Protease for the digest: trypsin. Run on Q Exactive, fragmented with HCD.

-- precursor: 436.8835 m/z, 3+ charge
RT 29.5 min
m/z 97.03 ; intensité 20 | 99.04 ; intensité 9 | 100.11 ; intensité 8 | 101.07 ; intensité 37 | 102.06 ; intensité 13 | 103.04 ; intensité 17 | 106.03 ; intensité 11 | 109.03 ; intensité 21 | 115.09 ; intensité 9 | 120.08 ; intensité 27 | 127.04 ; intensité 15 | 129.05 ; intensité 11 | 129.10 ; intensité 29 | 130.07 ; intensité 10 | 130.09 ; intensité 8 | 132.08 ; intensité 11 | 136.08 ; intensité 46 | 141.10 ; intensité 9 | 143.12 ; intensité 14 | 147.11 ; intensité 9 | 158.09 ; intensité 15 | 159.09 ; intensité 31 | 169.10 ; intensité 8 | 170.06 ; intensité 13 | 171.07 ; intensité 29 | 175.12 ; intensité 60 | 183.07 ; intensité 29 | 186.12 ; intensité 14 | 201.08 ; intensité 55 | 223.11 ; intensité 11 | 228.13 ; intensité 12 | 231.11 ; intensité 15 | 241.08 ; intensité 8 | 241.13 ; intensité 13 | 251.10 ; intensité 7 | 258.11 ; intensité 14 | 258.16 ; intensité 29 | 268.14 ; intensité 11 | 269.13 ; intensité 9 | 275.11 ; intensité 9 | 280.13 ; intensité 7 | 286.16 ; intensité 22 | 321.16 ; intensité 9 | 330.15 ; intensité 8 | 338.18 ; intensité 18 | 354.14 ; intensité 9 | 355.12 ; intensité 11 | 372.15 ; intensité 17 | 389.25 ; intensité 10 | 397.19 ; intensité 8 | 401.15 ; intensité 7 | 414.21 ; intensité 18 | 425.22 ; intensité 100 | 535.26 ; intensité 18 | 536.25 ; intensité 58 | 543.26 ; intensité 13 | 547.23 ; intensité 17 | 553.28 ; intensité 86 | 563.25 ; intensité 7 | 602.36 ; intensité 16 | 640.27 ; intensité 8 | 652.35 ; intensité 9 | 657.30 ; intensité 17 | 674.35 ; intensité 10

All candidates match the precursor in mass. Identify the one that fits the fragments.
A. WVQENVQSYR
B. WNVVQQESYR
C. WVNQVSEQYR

The answer is A. Looking at matched b and y ions, we get 9 for A, 3 for B and 3 for C.

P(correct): 99%
What each peak is:
425.22,y3
553.28,y4
175.12,y1
536.25,y4-NH3
136.08,imm Y
101.07,imm Q
159.09,imm W
258.16,a2
286.16,b2
338.18,y2
414.21,b3
535.26,y4-H2O
657.30,b5
372.15,int(QEN)
158.09,y1-NH3
258.11,int(QE)
543.26,b4
102.06,imm E
228.13,int(VQ)
223.11,int(SY-CO)
268.14,y4-H2O 2+
652.35,y5
321.16,y2-NH3
354.14,int(QEN-H2O)
640.27,b5-NH3
397.19,b3-NH3
251.10,int(SY)